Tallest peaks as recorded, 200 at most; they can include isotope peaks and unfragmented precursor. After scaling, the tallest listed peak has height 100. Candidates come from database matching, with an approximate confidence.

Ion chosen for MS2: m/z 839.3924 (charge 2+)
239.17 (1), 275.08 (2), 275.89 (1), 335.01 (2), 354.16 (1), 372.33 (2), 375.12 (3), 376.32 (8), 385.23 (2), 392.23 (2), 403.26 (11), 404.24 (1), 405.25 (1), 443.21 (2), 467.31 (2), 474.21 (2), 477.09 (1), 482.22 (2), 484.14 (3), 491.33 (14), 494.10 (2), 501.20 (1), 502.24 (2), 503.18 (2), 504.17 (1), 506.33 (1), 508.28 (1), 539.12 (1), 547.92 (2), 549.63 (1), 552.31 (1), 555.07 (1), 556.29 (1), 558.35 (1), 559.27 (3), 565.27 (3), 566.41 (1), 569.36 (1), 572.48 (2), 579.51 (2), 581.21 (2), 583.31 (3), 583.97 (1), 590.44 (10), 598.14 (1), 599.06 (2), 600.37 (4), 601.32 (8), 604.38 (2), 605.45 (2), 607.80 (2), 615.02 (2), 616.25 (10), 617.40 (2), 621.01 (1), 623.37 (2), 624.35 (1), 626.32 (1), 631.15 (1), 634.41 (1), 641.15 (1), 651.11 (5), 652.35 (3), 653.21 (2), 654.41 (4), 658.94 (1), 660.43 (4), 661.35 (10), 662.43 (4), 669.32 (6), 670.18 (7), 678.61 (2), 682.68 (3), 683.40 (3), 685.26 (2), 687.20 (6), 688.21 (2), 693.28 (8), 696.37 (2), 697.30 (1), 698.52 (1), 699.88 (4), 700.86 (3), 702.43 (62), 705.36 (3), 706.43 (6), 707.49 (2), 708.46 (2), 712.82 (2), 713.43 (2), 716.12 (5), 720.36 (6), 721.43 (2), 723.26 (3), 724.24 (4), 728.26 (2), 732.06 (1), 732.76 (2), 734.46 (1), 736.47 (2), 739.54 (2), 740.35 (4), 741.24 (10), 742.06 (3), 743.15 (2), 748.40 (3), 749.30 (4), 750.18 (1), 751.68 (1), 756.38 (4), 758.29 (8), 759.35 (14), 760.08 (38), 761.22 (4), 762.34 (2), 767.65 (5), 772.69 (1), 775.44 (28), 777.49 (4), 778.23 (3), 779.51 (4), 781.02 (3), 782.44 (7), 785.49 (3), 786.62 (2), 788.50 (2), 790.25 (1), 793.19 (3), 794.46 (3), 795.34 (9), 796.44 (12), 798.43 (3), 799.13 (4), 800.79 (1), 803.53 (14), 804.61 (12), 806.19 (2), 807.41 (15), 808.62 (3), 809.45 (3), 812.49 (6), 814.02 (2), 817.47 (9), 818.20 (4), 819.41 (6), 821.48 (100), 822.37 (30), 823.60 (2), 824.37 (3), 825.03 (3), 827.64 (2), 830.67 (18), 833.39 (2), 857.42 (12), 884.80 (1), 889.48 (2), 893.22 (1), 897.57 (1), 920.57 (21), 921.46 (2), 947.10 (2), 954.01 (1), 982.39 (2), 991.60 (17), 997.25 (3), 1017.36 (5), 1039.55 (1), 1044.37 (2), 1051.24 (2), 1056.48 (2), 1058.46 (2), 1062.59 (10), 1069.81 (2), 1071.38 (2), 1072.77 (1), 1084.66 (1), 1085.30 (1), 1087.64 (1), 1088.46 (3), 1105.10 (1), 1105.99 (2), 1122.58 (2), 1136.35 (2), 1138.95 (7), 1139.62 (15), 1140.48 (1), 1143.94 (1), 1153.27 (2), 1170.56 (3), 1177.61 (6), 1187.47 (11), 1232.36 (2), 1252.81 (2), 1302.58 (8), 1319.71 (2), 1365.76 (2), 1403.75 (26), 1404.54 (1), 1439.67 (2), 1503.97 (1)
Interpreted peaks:
376.32: y(1) +K[TMT6plex]
491.33: y(2) +D
590.44: y(3) +V
661.35: y(4) +A
821.48: y(5) +C[Carbamidomethyl]
920.57: y(6) +V
991.60: y(7) +A
1062.59: y(8) +A
1177.61: y(9) +D
1403.75: y(11) +PE
702.43: y(11)²⁺
782.44: y(12)²⁺ +C[Carbamidomethyl]
616.25: b(5)
687.20: b(6) +A
758.29: b(7) +A
857.42: b(8) +V
1017.36: b(9) +C[Carbamidomethyl]
1088.46: b(10) +A
1187.47: b(11) +V
1302.58: b(12) +D
572.48: y(3)-H2O
803.53: y(5)-H2O
484.14: b(4)-NH3
669.32: b(6)-H2O
670.18: b(6)-NH3
740.35: b(7)-H2O
741.24: b(7)-NH3
1170.56: b(11)-NH3
830.67: prec-H2O²⁺
617.40: b(5) M+1
662.43: y(4) M+1
688.21: b(6) M+1
742.06: b(7)-NH3 M+1
822.37: y(5) M+1
921.46: y(6) M+1
Best candidate: NC[Carbamidomethyl]PEDAAVC[Carbamidomethyl]AVDK[TMT6plex]
Match probability: 99%
Error: +0.1 ppm
Backbone bonds with an ion: 11 of 12
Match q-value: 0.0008
From protein: Cation-independent mannose-6-phosphate receptor (Igf2r, Q07113)
Taxon: Mus musculus
Observed mass: 1676.770 Da

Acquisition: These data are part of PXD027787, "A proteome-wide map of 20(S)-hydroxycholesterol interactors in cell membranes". The material is from Mus musculus. Recorded for this sample: strain: NIH3T3; material: cell lysate; extract: biotinylated 20(S)-hydroxycholesterol probe pulldown; method: TMT6plex labelling, real-time search. Protease for the digest: trypsin. For these spectra the fragmentation method was CID. Fragment m/z values are accurate only to about 0.5.